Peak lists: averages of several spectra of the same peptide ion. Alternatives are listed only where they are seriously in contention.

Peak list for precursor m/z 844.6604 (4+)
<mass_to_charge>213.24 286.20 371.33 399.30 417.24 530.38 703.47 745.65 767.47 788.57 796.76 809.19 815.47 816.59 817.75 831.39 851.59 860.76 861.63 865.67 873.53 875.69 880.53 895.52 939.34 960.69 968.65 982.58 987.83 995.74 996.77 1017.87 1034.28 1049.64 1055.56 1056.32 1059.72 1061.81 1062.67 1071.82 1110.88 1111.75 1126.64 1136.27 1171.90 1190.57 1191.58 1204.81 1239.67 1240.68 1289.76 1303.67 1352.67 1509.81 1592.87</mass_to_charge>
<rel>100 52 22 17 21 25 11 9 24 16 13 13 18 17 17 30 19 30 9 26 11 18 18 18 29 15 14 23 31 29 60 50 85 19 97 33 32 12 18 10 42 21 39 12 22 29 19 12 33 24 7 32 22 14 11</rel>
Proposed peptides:
#1 VIIGDIMIDHSGPMLETHLLMDIGM[Oxidation]MTM[Oxidation]TK (0.30)
#2 VIIGDIMIDHSGPMLETHLLMDIGMM[Oxidation]TM[Oxidation]TK (0.30)
#3 VIIGDIMIDHSGPMLETHLLMDIGM[Oxidation]M[Oxidation]TMTK (0.20)
Positional isomers that this scan does not fully resolve.
Annotated peaks (best match): 213.24: b(2), 530.38: y(9)++, 831.39: y(7), 1017.87: y(27)+++, 1055.56: y(28)+++, 1059.72: y(9), 1190.57: y(10), 1191.58: y(10) iso1, 1303.67: y(11), 1592.87: b(15)

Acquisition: The biological material was derived from Zea mays. Fragmentation = HCD. Low-resolution MS/MS; allow 0.5 m/z on fragment masses.